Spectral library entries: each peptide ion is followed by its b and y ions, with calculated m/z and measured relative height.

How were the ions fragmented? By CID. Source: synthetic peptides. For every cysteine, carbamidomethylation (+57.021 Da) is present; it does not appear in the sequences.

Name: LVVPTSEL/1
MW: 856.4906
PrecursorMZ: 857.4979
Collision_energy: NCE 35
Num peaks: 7
348.177 1 y3
510.329 3 b5
546.277 100 y5
597.361 5 b6
645.345 18 y6
726.403 28 b7
744.414 2 y7

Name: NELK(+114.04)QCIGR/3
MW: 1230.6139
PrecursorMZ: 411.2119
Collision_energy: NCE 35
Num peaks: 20
173.116 1 y3++
175.119 1 y1
232.140 29 y2
244.093 28 b2
253.131 7 y4++
300.161 7 b4++
317.160 19 y5++
345.224 22 y3
357.177 16 b3
364.190 23 b5++
438.229 31 y6++
444.206 9 b6++
494.771 100 y7++
500.748 13 b7++
505.255 35 y4
529.258 8 b8++
559.293 31 y8++
599.315 8 b4
633.314 8 y5
727.373 2 b5

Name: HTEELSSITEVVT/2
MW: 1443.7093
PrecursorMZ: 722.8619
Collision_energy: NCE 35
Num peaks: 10
548.293 3 y5
564.264 4 b10++
610.283 2 b5
613.799 54 b11++
663.333 100 b12++
697.315 1 b6
897.431 6 b8
998.479 1 b9
1127.521 6 b10
1226.590 8 b11